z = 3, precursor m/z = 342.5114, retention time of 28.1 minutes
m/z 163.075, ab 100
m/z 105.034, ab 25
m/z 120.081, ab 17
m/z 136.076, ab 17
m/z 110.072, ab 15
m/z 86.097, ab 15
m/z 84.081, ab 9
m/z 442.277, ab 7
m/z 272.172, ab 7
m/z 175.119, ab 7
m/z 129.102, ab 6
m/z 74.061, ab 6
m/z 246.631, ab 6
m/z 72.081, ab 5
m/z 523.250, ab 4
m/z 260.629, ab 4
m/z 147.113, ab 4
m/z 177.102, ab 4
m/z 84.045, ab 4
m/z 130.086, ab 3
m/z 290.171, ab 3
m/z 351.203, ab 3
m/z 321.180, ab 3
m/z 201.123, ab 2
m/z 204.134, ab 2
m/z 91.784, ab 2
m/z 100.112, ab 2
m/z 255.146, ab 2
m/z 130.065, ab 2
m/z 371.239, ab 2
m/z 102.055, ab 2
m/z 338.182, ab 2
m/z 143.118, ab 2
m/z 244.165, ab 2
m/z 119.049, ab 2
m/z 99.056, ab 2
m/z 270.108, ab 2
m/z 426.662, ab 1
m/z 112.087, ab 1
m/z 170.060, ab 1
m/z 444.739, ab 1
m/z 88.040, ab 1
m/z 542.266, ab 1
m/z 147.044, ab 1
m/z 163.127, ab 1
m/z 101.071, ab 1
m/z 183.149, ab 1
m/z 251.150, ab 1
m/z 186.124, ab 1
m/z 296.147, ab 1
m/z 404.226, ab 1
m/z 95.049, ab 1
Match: M(ox)ADLHAVPR, 0.99
Modified residues: oxidation on M1 | Molecular formula: C43H72N14O13S | Monoisotopic mass: 1024.5124 Da | Explained intensity: 23% | Bond coverage: 6 of 8 | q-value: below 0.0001 | Stretches of unproven order: M1-A2, D3-L4
Labelled peaks: imm. V = 72.08; imm. L/I = 86.10; imm. D = 88.04; imm. H = 110.07; imm. R-NH3 = 112.09; y1 = 175.12; y3^2 = 186.12; y2-NH3 = 255.15; b3-CH4SO = 270.11; y2 = 272.17; y5^2 = 290.17; p-CH4SO^3 = 321.18; y3 = 371.24; y7^2 = 404.23; y4 = 442.28

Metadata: The material is from Mus musculus. The sample: material: retina; genotype: Pde6b rd10 homozygous; health: retinitis pigmentosa model; time: postnatal day 38; setting: dark rearing to postnatal day 28, then cyclic light rearing for 9 days; sex: female. Enzyme: trypsin. Note that the data were acquired on Q Exactive with HCD fragmentation.